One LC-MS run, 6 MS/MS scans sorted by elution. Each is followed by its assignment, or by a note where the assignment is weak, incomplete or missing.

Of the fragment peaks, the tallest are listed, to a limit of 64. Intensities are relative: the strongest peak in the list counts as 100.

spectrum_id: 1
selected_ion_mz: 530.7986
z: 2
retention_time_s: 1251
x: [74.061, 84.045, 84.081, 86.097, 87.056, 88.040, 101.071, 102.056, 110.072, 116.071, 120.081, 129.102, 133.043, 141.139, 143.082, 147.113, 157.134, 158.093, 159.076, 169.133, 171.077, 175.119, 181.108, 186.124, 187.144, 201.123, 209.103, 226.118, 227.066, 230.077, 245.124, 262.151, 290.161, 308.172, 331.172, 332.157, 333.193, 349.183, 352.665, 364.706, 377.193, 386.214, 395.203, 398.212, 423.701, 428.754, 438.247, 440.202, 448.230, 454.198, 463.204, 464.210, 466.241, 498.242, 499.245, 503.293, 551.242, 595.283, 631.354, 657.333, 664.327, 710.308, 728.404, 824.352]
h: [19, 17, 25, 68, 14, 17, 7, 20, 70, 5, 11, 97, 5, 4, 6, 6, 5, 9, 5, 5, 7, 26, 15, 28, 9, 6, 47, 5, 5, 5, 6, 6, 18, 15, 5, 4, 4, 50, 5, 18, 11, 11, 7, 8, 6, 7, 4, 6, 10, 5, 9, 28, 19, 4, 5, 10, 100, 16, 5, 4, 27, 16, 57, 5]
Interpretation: not identified

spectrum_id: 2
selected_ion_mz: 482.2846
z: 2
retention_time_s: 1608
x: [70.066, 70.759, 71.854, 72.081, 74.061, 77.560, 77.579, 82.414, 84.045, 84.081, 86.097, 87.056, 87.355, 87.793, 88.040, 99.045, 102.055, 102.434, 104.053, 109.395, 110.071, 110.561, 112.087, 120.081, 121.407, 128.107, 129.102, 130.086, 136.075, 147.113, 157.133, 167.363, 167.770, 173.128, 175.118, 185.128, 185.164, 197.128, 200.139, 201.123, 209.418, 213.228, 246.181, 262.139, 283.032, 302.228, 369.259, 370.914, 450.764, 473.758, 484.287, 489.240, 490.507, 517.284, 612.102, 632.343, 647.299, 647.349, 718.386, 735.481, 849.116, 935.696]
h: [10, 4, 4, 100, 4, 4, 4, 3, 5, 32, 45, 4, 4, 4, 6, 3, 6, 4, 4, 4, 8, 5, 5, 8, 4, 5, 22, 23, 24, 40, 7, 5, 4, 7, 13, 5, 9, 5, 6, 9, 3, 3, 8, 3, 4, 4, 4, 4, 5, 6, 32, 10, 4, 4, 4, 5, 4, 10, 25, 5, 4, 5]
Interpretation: RVIDYAVK, leaning, 70%
Peak annotations: 147.113 (y1), 246.181 (y2), 369.259 (b3), 484.287 (b4), 647.349 (b5), 718.386 (b6), 129.102 (y1-18), 130.086 (y1-17), 72.081 (immonium V), 84.081 (immonium K-17), 86.097 (immonium L/I), 88.040 (immonium D), 112.087 (immonium R-17), 136.075 (immonium Y)

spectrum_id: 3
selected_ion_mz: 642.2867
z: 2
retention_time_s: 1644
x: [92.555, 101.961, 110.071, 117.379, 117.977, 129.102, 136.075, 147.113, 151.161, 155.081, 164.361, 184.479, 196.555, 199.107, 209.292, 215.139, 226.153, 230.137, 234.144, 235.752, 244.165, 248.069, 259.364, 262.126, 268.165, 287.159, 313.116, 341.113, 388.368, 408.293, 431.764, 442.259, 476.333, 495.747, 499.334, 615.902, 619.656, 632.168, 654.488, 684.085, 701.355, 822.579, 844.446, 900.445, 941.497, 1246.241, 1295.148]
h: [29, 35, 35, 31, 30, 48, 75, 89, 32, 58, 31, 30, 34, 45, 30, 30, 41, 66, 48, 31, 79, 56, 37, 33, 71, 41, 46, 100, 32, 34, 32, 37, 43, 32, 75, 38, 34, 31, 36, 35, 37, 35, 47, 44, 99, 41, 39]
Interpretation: no peptide assigned

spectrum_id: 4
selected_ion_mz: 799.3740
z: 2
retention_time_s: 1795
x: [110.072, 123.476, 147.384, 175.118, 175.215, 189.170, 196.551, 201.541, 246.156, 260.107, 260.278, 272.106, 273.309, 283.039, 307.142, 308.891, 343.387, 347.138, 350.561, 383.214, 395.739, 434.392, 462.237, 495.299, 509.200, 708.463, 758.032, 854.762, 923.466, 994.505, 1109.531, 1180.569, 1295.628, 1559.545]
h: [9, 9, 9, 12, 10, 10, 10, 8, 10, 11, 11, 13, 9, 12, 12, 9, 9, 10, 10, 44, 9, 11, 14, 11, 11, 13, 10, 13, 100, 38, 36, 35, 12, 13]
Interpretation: no peptide assigned

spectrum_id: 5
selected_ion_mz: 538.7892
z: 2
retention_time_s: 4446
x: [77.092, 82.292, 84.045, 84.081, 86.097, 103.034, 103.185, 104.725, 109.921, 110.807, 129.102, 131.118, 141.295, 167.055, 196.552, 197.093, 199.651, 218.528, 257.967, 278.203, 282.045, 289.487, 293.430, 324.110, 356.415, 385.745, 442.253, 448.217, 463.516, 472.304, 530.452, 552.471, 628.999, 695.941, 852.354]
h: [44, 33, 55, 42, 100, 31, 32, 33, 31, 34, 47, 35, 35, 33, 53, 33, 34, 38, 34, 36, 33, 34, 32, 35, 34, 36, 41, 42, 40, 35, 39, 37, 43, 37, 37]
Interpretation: unassigned

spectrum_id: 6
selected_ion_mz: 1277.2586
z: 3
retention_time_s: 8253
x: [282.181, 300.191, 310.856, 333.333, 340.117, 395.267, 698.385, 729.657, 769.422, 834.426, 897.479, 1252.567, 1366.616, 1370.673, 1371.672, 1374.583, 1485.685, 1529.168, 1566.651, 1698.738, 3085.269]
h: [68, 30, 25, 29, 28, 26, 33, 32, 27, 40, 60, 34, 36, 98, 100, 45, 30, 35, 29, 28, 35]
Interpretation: no reliable match

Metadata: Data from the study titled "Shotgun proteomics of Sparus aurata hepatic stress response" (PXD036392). Taxon: Sparus aurata. Digestion: trypsin. Acquisition instrument: Q Exactive.